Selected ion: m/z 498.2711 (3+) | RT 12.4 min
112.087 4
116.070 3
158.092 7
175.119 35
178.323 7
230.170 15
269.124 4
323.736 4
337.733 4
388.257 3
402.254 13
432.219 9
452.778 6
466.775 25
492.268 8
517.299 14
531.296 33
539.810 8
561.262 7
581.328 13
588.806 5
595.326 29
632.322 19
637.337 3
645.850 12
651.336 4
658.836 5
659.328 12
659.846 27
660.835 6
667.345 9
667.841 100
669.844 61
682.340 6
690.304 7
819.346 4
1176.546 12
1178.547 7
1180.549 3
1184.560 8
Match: (+229.16)-SK(+229.16)EEEQQ(+0.98)R
Confidence in the match: good
Close rivals: (+229.16)-SK(+229.16)EEEQ(+0.98)QR - speculative
Same sequence; the site is what is uncertain.
Mods: a TMT 6/10/11-plex tag on the N-terminus, a TMT 6/10/11-plex tag on K2 and deamidation on Q7
Elemental formula: C56[13C]8H107N15[15N]2O23
Calculated mass: 1491.7935 Da
Intensity explained: 42%
Measured neutral mass: 1491.791 Da
Order not fixed by the main ion series: none
Assigned peaks for the first candidate: immonium R-NH3 (112.087) | y1-NH3 (158.092) | y1 (175.119) | intact tag (230.170) | b2²⁺ (337.733) | b3²⁺ (402.254) | y3 (432.219) | b4²⁺ (466.775) | prec-H2O³⁺ (492.268) | b5²⁺ (531.296) | y4 (561.262) | y7²⁺ (588.806) | b6²⁺ (595.326) | b7-NH3²⁺ (651.336) | b7²⁺ (659.846) | y5 (690.304) | y6 (819.346)

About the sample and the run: The specimen is from Mus musculus. Recorded for this sample: strain: C57BL/6J; material: quadriceps muscle; extract: TiO2 phosphopeptide enrichment (acetyl-lysine flow-through); sex: female; mixed groups: young, aged, aged + Corylin, pooled reference. The proteins were cleaved with trypsin. Analysis was carried out on Orbitrap Fusion Lumos.